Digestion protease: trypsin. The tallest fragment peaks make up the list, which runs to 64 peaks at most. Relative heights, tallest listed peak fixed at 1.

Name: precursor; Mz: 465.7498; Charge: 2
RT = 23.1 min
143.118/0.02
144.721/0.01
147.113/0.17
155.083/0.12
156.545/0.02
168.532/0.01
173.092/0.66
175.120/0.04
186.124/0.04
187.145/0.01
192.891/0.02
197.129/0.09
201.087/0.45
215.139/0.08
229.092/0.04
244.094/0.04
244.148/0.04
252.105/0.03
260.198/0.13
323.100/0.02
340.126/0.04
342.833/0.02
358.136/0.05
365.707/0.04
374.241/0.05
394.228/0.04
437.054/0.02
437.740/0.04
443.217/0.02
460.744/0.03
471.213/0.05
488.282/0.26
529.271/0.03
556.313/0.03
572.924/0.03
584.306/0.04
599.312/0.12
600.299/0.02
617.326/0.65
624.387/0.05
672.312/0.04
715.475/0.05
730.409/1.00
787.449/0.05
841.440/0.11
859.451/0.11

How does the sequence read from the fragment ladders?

For the precursor at m/z 465.7498 in charge state 2+, the neutral mass is 929.485 Da.

The y ions, taken from the C-terminus, build up from water plus a proton (19.018):
y1 147.113: +128.095 = K
y2 260.198: +113.085 = L/I
y3 374.241: +114.043 = N
y4 488.282: +114.041 = N
y5 617.326: +129.044 = E
y6 730.409: +113.083 = L/I
y7 859.451: +129.042 = E
Beyond the last y ion, up to the whole peptide (MH+): 71.04 = A

From the N-terminus, the b series, with one proton (1.007) as its origin:
b2 201.087: +200.080 = a gap consistent with A + E, or C + P
b4 443.217: +242.130 = a gap consistent with E + L/I, or K + N

Match = AEIENNLK, mass (calc.) = 929.482 Da. These steps cannot tell L from I.

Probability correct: 0.99
Peaks accounted for: y1 = 147.113; a2 = 173.092; b2 = 201.087; int(NN) = 229.092; int(EN) = 244.094; y2 = 260.198; int(ENN-H2O) = 340.126; int(ENN) = 358.136; y6++ = 365.707; y3 = 374.241; b4 = 443.217; y4 = 488.282; y5-H2O = 599.312; y5-NH3 = 600.299; y5 = 617.326; y6 = 730.409; y7-H2O = 841.440; y7 = 859.451